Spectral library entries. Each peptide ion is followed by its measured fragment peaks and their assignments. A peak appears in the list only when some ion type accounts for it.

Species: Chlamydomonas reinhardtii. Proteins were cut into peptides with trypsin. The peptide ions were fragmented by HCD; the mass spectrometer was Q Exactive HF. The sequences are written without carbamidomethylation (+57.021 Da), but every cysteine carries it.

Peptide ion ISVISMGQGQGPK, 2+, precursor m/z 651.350
101.07 14 immonium Q
129.10 22 y1-H2O
147.11 23 y1
173.13 22 a2
201.12 58 b2
282.18 91 b3-H2O
300.19 33 b3
301.19 32 y3
486.27 29 y5
671.35 63 y7
802.39 28 y8
889.42 100 y9
1002.50 25 y10
1188.60 17 y12
Probability correct: 0.99

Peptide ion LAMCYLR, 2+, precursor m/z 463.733
104.05 46 immonium M
133.04 5 immonium C(cam)
136.08 13 immonium Y
157.13 95 a2
158.09 5 y1-NH3
175.12 43 y1
185.13 58 b2
271.18 8 y2-NH3
288.20 8 y2
371.67 5 y5^2+
434.24 7 y3-NH3
451.27 33 y3
455.14 7 MCY internal
594.26 5 y4-NH3
611.30 74 y4
742.34 100 y5
813.37 69 y6
Probability correct: 0.99

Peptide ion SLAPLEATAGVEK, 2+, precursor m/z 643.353
102.06 7 immonium E
129.10 9 y1-H2O
147.11 10 y1
173.13 92 a2
201.12 100 b2
254.15 5 b3-H2O
258.14 6 y2-H2O
272.16 13 b3
276.16 8 y2
282.18 5 LAP internal
340.19 16 PLE internal
432.24 22 y4
503.28 11 y5
507.78 46 y10^2+
604.33 13 y6
675.37 24 y7
804.41 49 y8
917.49 29 y9
1014.54 36 y10
1085.58 11 y11
Probability correct: 0.99

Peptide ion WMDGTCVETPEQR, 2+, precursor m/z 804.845
133.04 6 immonium C(cam)
159.09 100 immonium W
175.12 34 y1
227.10 7 PE internal
274.10 10 DGT internal
286.15 11 y2-NH3
290.13 49 a2
303.18 39 y2
318.13 11 b2
512.25 14 y4-NH3
529.27 70 y4
630.32 47 y5
759.36 47 y6
858.43 27 y7
1018.47 24 y8
1176.53 22 y10
1274.54 9 y11-NH3
1291.56 35 y11
Probability correct: 0.99

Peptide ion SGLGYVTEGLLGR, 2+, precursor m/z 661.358
136.08 31 immonium Y
145.06 10 b2
175.12 16 y1
232.14 16 y2
240.13 11 b3-H2O
258.14 12 b3
297.16 12 b4-H2O
315.17 20 b4
345.23 11 y3
450.24 21 a5
478.23 8 b5
515.33 41 y5
644.37 22 y6
745.42 100 y7
844.49 75 y8
1007.55 27 y9
1064.57 58 y10
Probability correct: 0.99